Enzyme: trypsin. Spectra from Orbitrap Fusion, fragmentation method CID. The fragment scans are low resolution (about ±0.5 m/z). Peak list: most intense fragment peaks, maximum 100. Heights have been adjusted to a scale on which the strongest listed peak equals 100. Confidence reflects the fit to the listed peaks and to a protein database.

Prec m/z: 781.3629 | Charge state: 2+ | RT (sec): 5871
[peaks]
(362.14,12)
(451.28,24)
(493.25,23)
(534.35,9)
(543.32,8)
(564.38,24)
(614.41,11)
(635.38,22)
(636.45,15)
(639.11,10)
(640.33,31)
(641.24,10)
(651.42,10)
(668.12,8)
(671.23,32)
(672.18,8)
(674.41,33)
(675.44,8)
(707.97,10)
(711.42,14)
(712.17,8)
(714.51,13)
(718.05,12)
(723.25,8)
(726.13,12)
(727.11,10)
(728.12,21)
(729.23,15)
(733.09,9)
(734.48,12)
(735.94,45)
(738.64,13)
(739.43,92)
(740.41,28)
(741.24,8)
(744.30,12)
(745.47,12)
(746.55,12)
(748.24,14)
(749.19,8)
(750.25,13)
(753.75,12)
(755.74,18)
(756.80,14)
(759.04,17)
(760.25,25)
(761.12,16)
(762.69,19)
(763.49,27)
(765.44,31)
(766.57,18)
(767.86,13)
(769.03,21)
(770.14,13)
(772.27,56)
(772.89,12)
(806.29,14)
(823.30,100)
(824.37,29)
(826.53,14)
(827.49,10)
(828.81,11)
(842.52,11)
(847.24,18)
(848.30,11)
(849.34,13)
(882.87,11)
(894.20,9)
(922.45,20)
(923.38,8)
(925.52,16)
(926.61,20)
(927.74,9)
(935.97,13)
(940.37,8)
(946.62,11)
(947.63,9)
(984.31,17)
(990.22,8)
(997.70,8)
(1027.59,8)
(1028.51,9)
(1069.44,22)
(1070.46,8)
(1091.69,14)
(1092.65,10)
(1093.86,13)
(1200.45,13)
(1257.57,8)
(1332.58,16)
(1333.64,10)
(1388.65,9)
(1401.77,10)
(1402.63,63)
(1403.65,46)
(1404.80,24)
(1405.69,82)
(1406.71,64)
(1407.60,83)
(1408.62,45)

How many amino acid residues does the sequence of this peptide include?
Its length is 11 residues.

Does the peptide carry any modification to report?
Yes, namely a TMTpro tag on the N-terminus, carbamidomethylation on C7 and carbamidomethylation on C10.

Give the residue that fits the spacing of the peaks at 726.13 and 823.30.
A residue mass of 97.05, that of proline (P), matches the observed gap of 97.17.

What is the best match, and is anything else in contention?
(+304.21)-GMFVPSC(+57.02)SGC(+57.02)R
Chance of being right: 99%

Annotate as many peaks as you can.
- b1, 362.14
- b2, 493.25
- y5, 639.11
- b3, 640.33
- b3 iso1, 641.24
- a4, 711.42
- y6, 726.13
- b4, 739.43
- b4 iso1, 740.41
- parent-H2O++, 772.27
- y7-NH3, 806.29
- y7, 823.30
- y7 iso1, 824.37
- y8, 922.45
- y8 iso1, 923.38
- y9, 1069.44
- y9 iso1, 1070.46
- y10, 1200.45